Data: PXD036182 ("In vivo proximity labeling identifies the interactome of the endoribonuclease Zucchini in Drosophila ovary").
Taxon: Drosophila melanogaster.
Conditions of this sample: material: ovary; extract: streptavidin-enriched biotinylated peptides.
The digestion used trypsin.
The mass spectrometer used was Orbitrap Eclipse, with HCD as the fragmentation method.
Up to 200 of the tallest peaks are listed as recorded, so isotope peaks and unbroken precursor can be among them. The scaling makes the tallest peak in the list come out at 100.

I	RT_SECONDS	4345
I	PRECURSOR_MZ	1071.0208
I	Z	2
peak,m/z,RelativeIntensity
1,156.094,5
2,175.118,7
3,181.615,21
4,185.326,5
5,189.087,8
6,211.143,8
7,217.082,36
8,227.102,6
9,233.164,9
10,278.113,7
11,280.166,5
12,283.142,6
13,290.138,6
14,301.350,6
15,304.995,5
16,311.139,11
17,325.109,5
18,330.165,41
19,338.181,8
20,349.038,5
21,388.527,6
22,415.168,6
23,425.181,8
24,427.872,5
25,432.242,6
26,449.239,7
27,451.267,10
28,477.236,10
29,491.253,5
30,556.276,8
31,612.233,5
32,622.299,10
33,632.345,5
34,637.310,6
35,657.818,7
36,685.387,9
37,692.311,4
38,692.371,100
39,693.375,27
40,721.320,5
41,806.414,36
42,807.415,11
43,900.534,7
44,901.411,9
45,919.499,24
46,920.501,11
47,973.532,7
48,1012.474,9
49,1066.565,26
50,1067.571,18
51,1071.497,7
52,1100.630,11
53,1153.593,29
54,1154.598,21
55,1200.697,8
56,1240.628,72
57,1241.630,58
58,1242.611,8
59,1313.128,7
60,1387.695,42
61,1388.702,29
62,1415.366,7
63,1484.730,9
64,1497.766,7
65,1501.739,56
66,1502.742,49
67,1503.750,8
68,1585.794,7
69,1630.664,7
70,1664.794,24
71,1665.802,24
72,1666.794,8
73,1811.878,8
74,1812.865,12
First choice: SEIFYNFSSFLNPGSIYR
Est. probability: 99%
Modified residues: none
Calculated mass: 2140.0266 Da
Bonds covered: 14 of 17
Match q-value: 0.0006
Observed mass: 2140.027 Da
Peptide ends: one end was not made by the enzyme
Order taken from the database: S1-E2, P13-S15
Annotated peaks: 175.12 = y1+, 189.09 = a2+, 217.08 = b2+, 278.11 = YN internal, 283.14 = FY-CO internal, 311.14 = FY internal, 330.17 = b3+, 338.18 = y2+, 425.18 = FYN internal, 449.24 = a4+, 451.27 = y3+, 477.24 = b4+, 692.37 = y6+, 693.38 = y6+ isotope, 806.41 = y7+, 807.42 = y7+ isotope, 901.41 = b7+, 919.50 = y8+, 920.50 = y8+ isotope, 1066.57 = y9+, 1067.57 = y9+ isotope, 1153.59 = y10+, 1154.60 = y10+ isotope, 1240.63 = y11+, 1241.63 = y11+ isotope, 1387.70 = y12+, 1388.70 = y12+ isotope, 1501.74 = y13+, 1502.74 = y13+ isotope, 1503.75 = y13+ 2nd isotope, 1664.79 = y14+, 1665.80 = y14+ isotope, 1666.79 = y14+ 2nd isotope, 1811.88 = y15+